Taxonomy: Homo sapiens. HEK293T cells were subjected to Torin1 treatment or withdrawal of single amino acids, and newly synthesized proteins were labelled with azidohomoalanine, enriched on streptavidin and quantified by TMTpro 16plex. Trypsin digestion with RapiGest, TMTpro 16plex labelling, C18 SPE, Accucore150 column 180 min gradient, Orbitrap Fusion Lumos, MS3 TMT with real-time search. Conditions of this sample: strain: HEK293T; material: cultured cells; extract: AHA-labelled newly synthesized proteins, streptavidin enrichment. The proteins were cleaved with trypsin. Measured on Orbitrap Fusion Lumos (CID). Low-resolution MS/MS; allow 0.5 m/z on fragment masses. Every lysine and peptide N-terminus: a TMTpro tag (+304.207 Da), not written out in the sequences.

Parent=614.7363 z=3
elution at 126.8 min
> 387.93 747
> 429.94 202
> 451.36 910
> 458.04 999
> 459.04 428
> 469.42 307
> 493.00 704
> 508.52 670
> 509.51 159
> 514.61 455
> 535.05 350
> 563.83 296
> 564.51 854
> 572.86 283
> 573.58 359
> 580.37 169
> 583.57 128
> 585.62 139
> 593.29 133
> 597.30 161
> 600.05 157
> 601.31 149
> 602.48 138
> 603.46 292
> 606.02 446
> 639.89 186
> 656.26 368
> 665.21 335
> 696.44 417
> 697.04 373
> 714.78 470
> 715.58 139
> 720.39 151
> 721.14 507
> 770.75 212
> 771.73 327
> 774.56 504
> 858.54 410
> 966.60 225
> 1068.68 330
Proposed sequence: PIELTPLPLLK - almost certain
PTMs: only the fixed ones
Precursor mass error: -0.9 ppm
Share of listed intensity explained: 46%
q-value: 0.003
Source protein: Serine/threonine-protein phosphatase 2A 56 kDa regulatory subunit epsilon isoform (PPP2R5E, Q16537)
Protein positions: 42-52
Protein's organism: Homo sapiens
Neutral mass: 1841.187 Da
Assignments: 387.93: y4^2; 429.94: b5^2; 451.36: y1; 469.42: b6-18^2; 493.00: y6^2; 535.05: b7^2; 564.51: y2; 583.57: b8^2; 600.05: y8^2; 639.89: b9^2; 696.44: b10^2; 721.14: y10^2; 774.56: y4; 858.54: b5; 1068.68: b7